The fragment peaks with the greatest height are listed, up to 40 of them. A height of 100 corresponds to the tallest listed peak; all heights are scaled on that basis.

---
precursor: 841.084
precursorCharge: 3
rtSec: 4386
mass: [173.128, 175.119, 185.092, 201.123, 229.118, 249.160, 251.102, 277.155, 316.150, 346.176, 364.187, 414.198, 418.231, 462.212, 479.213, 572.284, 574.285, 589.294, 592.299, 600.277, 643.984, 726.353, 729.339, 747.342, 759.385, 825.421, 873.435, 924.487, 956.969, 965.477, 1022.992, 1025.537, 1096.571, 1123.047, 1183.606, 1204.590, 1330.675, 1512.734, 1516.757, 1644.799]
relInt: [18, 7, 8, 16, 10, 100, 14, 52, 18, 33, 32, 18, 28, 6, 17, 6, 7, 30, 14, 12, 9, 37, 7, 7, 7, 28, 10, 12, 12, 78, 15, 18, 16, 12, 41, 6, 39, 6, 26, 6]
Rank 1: IYSLDPSTQWFSATVVHGNPSSK
Certainty: 0.99
Could also be: n/a
Calculated monoisotopic mass: 2520.2285 Da; Bond coverage: 17 of 22; Source protein: Lysine-specific demethylase 3A (Kdm3a, Q6PCM1); Residues: 197-219; Organism: Mus musculus; Neutral mass: 2520.230 Da
Matched peaks: a2 249.160 | y18^2+ 965.477 | b2 277.155 | y12 1183.606 | y13 1330.675 | y7 726.353 | b3-H2O 346.176 | b3 364.187 | y6 589.294 | y8 825.421 | y4 418.231 | y14 1516.757 | int SL-CO 173.128 | y10 1025.537 | int PSTQ 414.198 | int SLD 316.150 | int YSLD 479.213 | int SL 201.123 | y11 1096.571 | y19^2+ 1022.992 | b5 592.299 | int YS 251.102 | int PSTQW 600.277 | y21^2+ 1123.047 | y9 924.487 | y18-NH3^2+ 956.969 | y16^2+ 873.435 | int LD 229.118 | int PS 185.092 | int PSTQWF 747.342 | b5-H2O 574.285 | int QWF 462.212 | y15 1644.799 | y22^2+ 1204.590

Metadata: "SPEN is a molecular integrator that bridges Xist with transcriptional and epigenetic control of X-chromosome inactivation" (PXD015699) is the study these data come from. Organism(s): Mus musculus. Conditions of this sample: material: nuclear extract; extract: GFP-trap immunoprecipitate. Protein digestion was performed with trypsin. Tandem mass spectra were obtained on Q Exactive HF-X by means of HCD fragmentation.